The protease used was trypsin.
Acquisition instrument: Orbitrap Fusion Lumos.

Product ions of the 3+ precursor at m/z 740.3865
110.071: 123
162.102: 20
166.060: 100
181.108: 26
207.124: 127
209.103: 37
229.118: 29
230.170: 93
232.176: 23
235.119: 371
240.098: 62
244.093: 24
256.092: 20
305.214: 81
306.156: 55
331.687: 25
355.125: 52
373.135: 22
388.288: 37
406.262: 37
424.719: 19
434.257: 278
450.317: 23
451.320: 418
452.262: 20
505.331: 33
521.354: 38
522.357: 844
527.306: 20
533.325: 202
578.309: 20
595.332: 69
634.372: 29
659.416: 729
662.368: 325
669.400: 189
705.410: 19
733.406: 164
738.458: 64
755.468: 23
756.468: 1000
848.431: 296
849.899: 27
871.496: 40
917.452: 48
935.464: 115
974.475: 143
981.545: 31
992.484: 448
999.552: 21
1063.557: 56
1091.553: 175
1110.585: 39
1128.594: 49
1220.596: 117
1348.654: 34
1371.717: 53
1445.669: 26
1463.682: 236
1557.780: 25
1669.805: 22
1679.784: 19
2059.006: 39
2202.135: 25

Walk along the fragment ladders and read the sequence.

The 3+ precursor ion, m/z 740.3865, has neutral mass 2218.138 Da.

The y series goes from the C-terminus, and its starting value is water plus a proton (19.018):
y1 451.320: +432.302 = K(+304.21)
y2 522.357: +71.037 = A
y3 659.416: +137.059 = H
y4 756.468: +97.052 = P
y5 871.496: +115.028 = D
y6 999.552: +128.056 = Q
y7 1128.594: +129.042 = E
y? 1371.717: +243.123 = a gap that fits R + S (order open)
y? 1557.780: +186.063 = a gap that fits W, or A + D, or E + G (order open)
Spacing between the final y ion and MH+: 661.36 = an open gap

From the N-terminus, the b series, with one proton (1.007) as its origin:
b1 434.257: +433.250 = E with the terminal +304.21
b2 533.325: +99.068 = V
b3 662.368: +129.043 = E
b4 733.406: +71.038 = A
b5 848.431: +115.025 = D
b6 935.464: +87.033 = S
b7 992.484: +57.020 = G
b8 1091.553: +99.069 = V
b9 1220.596: +129.043 = E
b10 1348.654: +128.058 = Q
b11 1463.682: +115.028 = D

[TMTpro]-EVEADSGVEQDPHAK[TMTpro], calculated mass 2218.136 Da, is the peptide that was matched.

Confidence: very strong
Fragment assignments: 451.320 -> y1, 522.357 -> y2, 659.416 -> y3, 756.468 -> y4, 871.496 -> y5, 999.552 -> y6, 1128.594 -> y7, 1371.717 -> y10, 1557.780 -> y12, 434.257 -> b1, 533.325 -> b2, 662.368 -> b3, 733.406 -> b4, 848.431 -> b5, 935.464 -> b6, 992.484 -> b7, 1091.553 -> b8, 1220.596 -> b9, 1348.654 -> b10, 1463.682 -> b11, 738.458 -> y4-H2O, 981.545 -> y6-H2O, 1110.585 -> y7-H2O, 1669.805 -> y13-NH3, 917.452 -> b6-H2O, 974.475 -> b7-H2O, 1445.669 -> b11-H2O, 1679.784 -> b13-H2O, 406.262 -> a1, 505.331 -> a2, 634.372 -> a3, 705.410 -> a4, 1063.557 -> a8, 181.108 -> int HA-CO, 207.124 -> int PH-CO, 209.103 -> int HA, 229.118 -> int VE, 235.119 -> int PH, 244.093 -> int QD, 306.156 -> int PHA, 355.125 -> int EQD-H2O, 373.135 -> int EQD, 110.071 -> imm(H), 305.214 -> intact tag